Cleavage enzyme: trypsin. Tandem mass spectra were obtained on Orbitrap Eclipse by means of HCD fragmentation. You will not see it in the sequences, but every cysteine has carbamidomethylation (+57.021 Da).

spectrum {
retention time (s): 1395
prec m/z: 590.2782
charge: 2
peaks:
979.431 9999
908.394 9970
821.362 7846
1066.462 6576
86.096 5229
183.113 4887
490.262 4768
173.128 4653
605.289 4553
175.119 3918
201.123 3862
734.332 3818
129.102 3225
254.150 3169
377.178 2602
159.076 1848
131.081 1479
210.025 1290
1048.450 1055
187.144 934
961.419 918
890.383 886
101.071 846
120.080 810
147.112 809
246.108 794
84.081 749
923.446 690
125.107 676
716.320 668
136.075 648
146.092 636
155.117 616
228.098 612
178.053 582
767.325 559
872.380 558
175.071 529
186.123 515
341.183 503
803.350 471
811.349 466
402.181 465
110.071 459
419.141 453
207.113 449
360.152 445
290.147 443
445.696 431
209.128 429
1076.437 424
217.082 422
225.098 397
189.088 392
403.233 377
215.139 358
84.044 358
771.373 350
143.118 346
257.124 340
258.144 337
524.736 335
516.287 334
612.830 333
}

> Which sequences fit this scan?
{"LSASSEDISDR": 0.99}

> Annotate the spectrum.
84.044 = immonium E-H2O, 86.096 = immonium L/I, 131.081 = internal-SA-CO, 159.076 = internal-SA, 173.128 = a2+, 175.071 = internal-SS, 175.119 = y1+, 183.113 = b2-H2O+, 189.088 = internal-SE-CO, 201.123 = b2+, 217.082 = internal-SE, 228.098 = internal-SAS-H2O, 246.108 = internal-SAS, 254.150 = b3-H2O+, 290.147 = y2+, 341.183 = b4-H2O+, 360.152 = y3-NH3+, 377.178 = y3+, 402.181 = y7-H2O++, 419.141 = internal-SSED, 445.696 = y8-H2O++, 490.262 = y4+, 605.289 = y5+, 716.320 = y6-H2O+, 734.332 = y6+, 803.350 = y7-H2O+, 821.362 = y7+, 890.383 = y8-H2O+, 908.394 = y8+, 961.419 = y9-H2O+, 979.431 = y9+, 1048.450 = y10-H2O+, 1066.462 = y10+

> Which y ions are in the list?
y1, y2, y3, y4, y5, y6, y7, y8, y9 and y10.

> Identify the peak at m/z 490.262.
The peak at m/z 490.262 is y4+: the last 4 residues (ISDR), charge 1+.

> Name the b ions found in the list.
b2.

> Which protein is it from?
Mitogen-activated protein kinase kinase kinase 1 (Map3k1, P53349), residues 912 to 922.